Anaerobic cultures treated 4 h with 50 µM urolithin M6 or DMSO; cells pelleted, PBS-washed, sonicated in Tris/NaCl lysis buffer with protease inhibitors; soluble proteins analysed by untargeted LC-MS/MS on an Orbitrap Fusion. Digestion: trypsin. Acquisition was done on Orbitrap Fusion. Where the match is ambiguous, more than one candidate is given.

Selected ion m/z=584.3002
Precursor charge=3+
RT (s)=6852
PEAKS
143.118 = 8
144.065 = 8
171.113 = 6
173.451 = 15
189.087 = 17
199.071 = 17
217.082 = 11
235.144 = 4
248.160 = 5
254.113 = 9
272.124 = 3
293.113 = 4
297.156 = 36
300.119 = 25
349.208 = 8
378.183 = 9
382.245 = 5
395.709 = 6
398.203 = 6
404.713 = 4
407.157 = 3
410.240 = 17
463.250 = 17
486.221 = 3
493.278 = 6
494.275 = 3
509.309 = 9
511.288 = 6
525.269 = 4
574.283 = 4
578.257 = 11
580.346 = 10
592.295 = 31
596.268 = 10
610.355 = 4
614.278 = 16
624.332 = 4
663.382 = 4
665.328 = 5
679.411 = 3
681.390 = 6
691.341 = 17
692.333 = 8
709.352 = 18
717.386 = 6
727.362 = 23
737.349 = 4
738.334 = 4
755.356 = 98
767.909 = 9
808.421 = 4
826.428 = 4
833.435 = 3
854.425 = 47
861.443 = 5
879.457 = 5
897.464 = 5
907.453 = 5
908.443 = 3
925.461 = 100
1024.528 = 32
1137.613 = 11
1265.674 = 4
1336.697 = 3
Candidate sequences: {"DTTPAQIVAVYENTTK": "99%"}
Mods: none
Elemental formula: C76H123N19O28
Share of listed intensity explained: 82%
Bond coverage: 12 of 15
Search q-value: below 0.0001
Observed mass: 1749.879 Da
Order not fixed by the main ion series: D1-T2, P4-A5, T15-K16
Ion assignments:
143.118,VA-28 internal
171.113,VA internal
189.087,a2
199.071,b2-18
217.082,b2
248.160,y2
293.113,YE internal
297.156,PAQ internal
300.119,b3-18
349.208,y3
378.183,y6^2
398.203,TPAQ internal
407.157,YEN internal
410.240,PAQI internal
463.250,y4
486.221,b5
509.309,PAQIV internal
574.283,y5-18
580.346,PAQIVA internal
592.295,y5
596.268,b6-18
614.278,b6
624.332,y11-18^2
709.352,b7-18
717.386,y13^2
727.362,b7
737.349,y6-18
738.334,y6-17
755.356,y6
767.909,y14^2
808.421,b8-18
826.428,b8
854.425,y7
879.457,b9-18
897.464,b9
907.453,y8-18
908.443,y8-17
925.461,y8
1024.528,y9
1137.613,y10
1265.674,y11